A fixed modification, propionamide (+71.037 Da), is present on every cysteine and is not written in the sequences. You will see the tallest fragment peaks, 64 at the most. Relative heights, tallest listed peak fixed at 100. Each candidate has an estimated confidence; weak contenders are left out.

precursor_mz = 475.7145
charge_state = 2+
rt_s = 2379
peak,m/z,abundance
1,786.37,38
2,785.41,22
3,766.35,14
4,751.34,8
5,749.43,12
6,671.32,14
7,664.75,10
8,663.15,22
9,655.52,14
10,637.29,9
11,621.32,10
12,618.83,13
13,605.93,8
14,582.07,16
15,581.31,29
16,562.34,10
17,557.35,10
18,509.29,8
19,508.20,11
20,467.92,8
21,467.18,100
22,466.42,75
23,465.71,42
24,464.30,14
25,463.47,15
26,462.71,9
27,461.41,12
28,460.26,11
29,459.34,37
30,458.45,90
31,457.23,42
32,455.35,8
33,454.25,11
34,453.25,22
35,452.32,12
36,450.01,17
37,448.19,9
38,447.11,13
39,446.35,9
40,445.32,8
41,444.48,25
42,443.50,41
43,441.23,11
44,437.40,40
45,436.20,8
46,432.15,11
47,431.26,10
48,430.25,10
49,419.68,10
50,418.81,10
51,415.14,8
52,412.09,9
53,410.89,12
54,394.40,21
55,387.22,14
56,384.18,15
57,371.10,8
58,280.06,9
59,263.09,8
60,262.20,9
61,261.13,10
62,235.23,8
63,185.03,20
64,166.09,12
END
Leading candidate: AIEENNNF, 75% or ALEENNNF, 20%
These differ only by I and L, which have the same mass.
What each peak is for the first candidate: 467.18 prec-18(2+), 443.50 b4, 785.41 b7, 394.40 y3, 185.03 b2, 766.35 y6, 671.32 b6, 166.09 y1, 508.20 y4, 557.35 b5, 637.29 y5, 280.06 y2

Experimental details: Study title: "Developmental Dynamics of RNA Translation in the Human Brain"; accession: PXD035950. Origin (species): Homo sapiens. The study maps translation in the developing human brain by ribosome profiling and verifies newly predicted microproteins by proteomics. Size-selected, low-molecular-weight proteins from prenatal and adult cortex and from stem cell-derived neurons were analysed by label-free LC-MS/MS. Sample details: material: neurons. Digest: trypsin. Instrument: LTQ Orbitrap Velos, CID. The fragment scans are low resolution (about ±0.5 m/z).